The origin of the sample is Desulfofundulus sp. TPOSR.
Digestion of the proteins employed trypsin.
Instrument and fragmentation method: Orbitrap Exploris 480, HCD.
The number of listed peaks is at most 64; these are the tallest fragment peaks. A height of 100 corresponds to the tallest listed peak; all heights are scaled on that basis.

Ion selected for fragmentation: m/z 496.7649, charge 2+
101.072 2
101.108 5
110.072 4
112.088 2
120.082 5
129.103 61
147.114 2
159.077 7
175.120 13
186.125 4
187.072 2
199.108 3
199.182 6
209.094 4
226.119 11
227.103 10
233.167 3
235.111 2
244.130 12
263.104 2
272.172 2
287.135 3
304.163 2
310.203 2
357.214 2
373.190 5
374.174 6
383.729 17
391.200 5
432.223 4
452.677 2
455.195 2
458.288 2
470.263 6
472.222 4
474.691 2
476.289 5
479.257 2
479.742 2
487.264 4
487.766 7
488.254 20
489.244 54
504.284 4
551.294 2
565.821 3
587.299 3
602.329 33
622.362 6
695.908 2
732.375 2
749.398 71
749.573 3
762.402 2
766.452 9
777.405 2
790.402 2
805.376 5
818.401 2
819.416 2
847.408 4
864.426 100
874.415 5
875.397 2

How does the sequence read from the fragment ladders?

The precursor is at m/z 496.7649, its charge is 2+, and its neutral mass is 991.515 Da.

Reading the y ions from the C-terminus, with water plus a proton (19.018) as the start:
y1 175.120: +156.102 = R
y2 304.163: +129.043 = E
y3 432.223: +128.060 = Q
y4 489.244: +57.021 = G
y5 602.329: +113.085 = L/I
y6 749.398: +147.069 = F
y7 864.426: +115.028 = D
Delta mass, final y ion to intact peptide (MH+): 128.10 = K

Starting from a proton (1.007), the b series reads from the N-terminus:
b2 244.130: +243.123 = a gap that fits D + K, or R + S (order open)
b3 391.200: +147.070 = F
b4 504.284: +113.084 = L/I
b(n) 818.401: +314.117 = an open gap
Going from the last b ion to the whole peptide (MH+ minus water): 156.11 = R

The matching peptide is KDFIGQER; 991.509 Da is its calculated mass. The ladders do not distinguish L from I.

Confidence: 0.99
Explained peaks: 864.426 [y7]; 749.398 [y6]; 489.244 [y4]; 602.329 [y5]; 488.254 [parent-NH3++]; 175.120 [y1]; 244.130 [b2]; 226.119 [b2-H2O]; 227.103 [b2-NH3]; 374.174 [b3-NH3]; 120.082 [F immonium]; 101.108 [a1]; 476.289 [a4]; 391.200 [b3]; 373.190 [b3-H2O]; 432.223 [y3]; 472.222 [y4-NH3]; 504.284 [b4]; 287.135 [y2-NH3]; 263.104 [int. DF]; 732.375 [y6-NH3]; 818.401 [b7]; 101.072 [Q immonium]; 112.088 [R-NH3 immonium]; 304.163 [y2]